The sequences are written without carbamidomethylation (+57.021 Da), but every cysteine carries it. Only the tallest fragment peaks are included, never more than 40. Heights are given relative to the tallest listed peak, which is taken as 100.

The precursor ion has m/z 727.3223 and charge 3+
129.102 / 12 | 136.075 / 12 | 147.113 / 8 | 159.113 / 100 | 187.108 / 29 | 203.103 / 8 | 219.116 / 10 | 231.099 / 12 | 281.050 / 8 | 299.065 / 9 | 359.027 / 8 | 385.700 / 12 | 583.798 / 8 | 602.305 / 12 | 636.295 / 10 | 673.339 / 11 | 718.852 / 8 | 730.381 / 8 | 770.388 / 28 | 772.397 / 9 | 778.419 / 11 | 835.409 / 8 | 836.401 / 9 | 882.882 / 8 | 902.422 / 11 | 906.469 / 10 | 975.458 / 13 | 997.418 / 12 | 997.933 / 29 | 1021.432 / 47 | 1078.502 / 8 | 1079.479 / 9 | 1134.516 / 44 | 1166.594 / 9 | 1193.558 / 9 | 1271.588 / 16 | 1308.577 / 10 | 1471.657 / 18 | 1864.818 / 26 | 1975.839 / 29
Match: SVETYEAEHLSTGHDDSFR (0.90)
Modified residues: none | Formula: C92H134N26O36 | Calculated mass: 2178.9454 Da | Mass error: -0.2 ppm | Matched intensity: 55% | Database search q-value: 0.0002 | Taxon: Trichoplusia ni | Measured neutral mass: 2178.945 Da
Assigned peaks:
m/z 159.113: a2
m/z 1021.432: y9
m/z 1134.516: y10
m/z 1975.839: y17-H2O
m/z 187.108: b2
m/z 1864.818: y16
m/z 1471.657: y13
m/z 1271.588: y11
m/z 136.075: Y immonium
m/z 231.099: ET internal
m/z 997.418: y17 2+
m/z 636.295: y11 2+
m/z 203.103: ET-CO internal

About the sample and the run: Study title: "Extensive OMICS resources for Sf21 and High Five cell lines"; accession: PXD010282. The study's record names Spodoptera frugiperda and Trichoplusia ni. The protease used was trypsin. Charge deconvolution was applied to those fragments whose charge was readable.